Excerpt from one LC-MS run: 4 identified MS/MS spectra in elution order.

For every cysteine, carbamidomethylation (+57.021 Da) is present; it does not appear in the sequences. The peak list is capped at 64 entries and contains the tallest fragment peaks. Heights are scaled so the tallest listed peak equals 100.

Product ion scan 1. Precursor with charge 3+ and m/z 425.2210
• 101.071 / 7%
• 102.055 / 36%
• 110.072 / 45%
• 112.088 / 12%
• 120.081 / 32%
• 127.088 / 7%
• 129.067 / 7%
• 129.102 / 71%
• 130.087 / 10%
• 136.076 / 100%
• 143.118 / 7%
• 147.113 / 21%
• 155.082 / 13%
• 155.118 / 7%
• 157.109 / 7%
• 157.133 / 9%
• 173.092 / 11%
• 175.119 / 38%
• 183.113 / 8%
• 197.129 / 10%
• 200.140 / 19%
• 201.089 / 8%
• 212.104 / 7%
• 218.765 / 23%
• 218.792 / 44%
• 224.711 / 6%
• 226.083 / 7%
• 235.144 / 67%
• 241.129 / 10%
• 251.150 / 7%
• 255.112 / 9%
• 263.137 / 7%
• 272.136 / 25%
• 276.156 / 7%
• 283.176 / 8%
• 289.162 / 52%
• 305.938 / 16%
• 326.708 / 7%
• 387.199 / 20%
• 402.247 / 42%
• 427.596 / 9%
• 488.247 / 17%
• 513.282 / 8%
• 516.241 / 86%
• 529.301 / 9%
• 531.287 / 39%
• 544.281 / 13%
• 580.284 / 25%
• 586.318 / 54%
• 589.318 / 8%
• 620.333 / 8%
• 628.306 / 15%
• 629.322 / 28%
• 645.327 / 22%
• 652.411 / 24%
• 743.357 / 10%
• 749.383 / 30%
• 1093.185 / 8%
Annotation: 516.241 (b4+), 289.162 (y2+), 402.247 (y3+), 531.287 (y4+), 175.119 (y1+), 102.055 (E immonium), 629.322 (b5+), 272.136 (y2-NH3+), 645.327 (y5+), 387.199 (b3+), 488.247 (a4+), 628.306 (y5-NH3+), 112.088 (R-NH3 immonium), 743.357 (b6+), 241.129 (b2-NH3+), 513.282 (y4-H2O+), 157.109 (y1-H2O+)
Call: TREEINELNR (0.99)
Modified residues: none; Matched intensity: 37%; Measured neutral mass: 1272.641 Da

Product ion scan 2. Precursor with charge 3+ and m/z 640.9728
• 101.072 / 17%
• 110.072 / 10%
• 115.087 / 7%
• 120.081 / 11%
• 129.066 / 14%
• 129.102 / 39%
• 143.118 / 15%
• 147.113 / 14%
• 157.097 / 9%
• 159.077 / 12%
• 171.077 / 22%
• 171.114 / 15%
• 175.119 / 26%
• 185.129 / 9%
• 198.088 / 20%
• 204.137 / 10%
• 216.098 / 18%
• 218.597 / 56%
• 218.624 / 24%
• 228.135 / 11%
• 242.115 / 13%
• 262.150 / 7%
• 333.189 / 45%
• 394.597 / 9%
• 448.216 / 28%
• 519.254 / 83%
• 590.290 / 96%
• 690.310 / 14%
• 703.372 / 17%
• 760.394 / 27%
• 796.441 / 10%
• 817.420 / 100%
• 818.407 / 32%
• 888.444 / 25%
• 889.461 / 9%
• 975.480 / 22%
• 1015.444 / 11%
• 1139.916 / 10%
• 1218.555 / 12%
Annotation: 817.420 (y9+), 590.290 (y6+), 519.254 (y5+), 333.189 (y3+), 129.102 (int. GV-CO), 448.216 (y4+), 760.394 (y8+), 175.119 (y1+), 888.444 (y10+), 975.480 (y11+), 198.088 (b3-H2O+), 216.098 (b3+), 703.372 (y7+), 101.072 (a2+), 143.118 (int. GL-CO), 171.114 (int. GL), 129.066 (b2+), 690.310 (b9+), 159.077 (int. AS), 1218.555 (b16+), 1015.444 (b13-H2O+), 228.135 (int. VQ), 185.129 (int. LA), 157.097 (int. GV), 262.150 (y2+)
Call: AGSSSGSGVQGASAGGLAADASR (0.99)
Modified residues: none; Matched intensity: 74%; From protein: Filaggrin (Flg, P11088); Residues: 47-69; Measured neutral mass: 1919.897 Da

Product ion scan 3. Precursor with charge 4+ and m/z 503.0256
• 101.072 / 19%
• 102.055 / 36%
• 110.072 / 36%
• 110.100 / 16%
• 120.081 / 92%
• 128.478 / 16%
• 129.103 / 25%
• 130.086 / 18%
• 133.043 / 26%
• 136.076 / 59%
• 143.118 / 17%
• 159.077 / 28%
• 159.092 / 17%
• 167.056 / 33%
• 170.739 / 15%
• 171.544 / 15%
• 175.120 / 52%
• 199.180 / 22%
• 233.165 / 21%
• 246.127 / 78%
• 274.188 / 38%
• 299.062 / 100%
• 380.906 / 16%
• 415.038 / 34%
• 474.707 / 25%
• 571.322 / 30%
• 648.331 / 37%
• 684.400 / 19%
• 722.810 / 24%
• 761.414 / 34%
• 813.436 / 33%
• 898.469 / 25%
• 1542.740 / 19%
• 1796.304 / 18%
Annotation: 175.120 (y1+), 274.188 (y2+), 648.331 (y6+), 102.055 (E immonium), 110.072 (H immonium), 761.414 (y7+), 813.436 (b7+), 571.322 (b5+), 898.469 (y8+), 684.400 (b6+)
Call: DSRLVLEVAQHLGESTVR (0.90)
Modified residues: none; Matched intensity: 31%; From protein: ATP synthase F(1) complex catalytic subunit beta, mitochondrial (Atp5f1b, P56480); Residues: 92-109; Measured neutral mass: 2008.073 Da

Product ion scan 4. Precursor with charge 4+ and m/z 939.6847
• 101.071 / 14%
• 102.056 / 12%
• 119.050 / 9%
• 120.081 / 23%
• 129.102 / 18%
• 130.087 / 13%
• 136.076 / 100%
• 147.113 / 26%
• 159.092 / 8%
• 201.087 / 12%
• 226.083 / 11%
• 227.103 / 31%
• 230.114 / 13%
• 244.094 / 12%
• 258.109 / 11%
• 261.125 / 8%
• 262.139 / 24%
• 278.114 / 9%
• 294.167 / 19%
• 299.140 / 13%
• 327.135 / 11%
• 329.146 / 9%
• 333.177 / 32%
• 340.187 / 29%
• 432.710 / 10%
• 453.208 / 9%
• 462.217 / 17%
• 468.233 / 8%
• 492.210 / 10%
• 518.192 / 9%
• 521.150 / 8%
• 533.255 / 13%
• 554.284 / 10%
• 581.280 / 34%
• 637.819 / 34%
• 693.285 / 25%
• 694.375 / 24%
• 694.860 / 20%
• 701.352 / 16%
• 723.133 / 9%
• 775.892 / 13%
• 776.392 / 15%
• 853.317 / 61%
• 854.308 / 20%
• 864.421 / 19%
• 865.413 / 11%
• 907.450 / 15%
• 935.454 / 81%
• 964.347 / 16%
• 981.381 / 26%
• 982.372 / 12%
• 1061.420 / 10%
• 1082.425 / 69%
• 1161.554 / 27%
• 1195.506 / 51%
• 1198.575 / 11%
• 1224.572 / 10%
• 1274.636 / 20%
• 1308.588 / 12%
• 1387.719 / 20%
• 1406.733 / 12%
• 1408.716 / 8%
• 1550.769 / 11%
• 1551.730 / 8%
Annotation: 136.076 (Y immonium), 935.454 (b7+), 1082.425 (y9+), 853.317 (y7+), 1195.506 (y10+), 637.819 (b10++), 581.280 (b9++), 333.177 (y3+), 227.103 (int. PE), 340.187 (int. PEL), 1161.554 (b9+), 981.381 (y8+), 147.113 (y1+), 693.285 (y6+), 262.139 (y2+), 120.081 (F immonium), 1387.719 (b11+), 1274.636 (b10+), 864.421 (b6+), 294.167 (b2+), 129.102 (y1-H2O+), 462.217 (y4+), 964.347 (y8-NH3+), 701.352 (b5+), 776.392 (b12++ isotope), 101.071 (Q immonium), 775.892 (b12++), 130.087 (y1-NH3+), 299.140 (int. YY-CO), 533.255 (y5+), 230.114 (int. TQ), 244.094 (int. NE), 1308.588 (y11+), 201.087 (int. AE), 102.056 (E immonium), 1550.769 (b12+), 327.135 (int. YY), 258.109 (int. EQ), 226.083 (int. NE-H2O), 554.284 (b4+), 492.210 (int. YAEQ), 1224.572 (b19++), 432.710 (b6++), 278.114 (int. YN), 329.146 (int. AEQ), 261.125 (int. PY), 468.233 (b7++), 521.150 (int. CCAE)
Call: RHPYFYAPELLYYAEQYNEILTQCCAEADK (0.99)
Modified residues: only the fixed ones; Matched intensity: 85%; From protein: Albumin (Alb, P07724); Residues: 169-198; Measured neutral mass: 3754.710 Da

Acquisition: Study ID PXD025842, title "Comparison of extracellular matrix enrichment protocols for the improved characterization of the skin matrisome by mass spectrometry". Sample organism: Mus musculus. The study compares four protocols for enriching extracellular matrix proteins from mouse back skin (compartmental enrichment, chemical decellularization, enzymatic decellularization with phospholipase A2, and detergent solubility profiling) against total skin lysates. Each protocol yields several sequential extraction-buffer fractions plus an insoluble pellet, all analysed by proteomics. Three mice were processed in parallel with all protocols. Conditions of this sample: material: back skin; extract: enzymatic decellularization (phospholipase A2). Digestion protease: trypsin. Run on Q Exactive HF.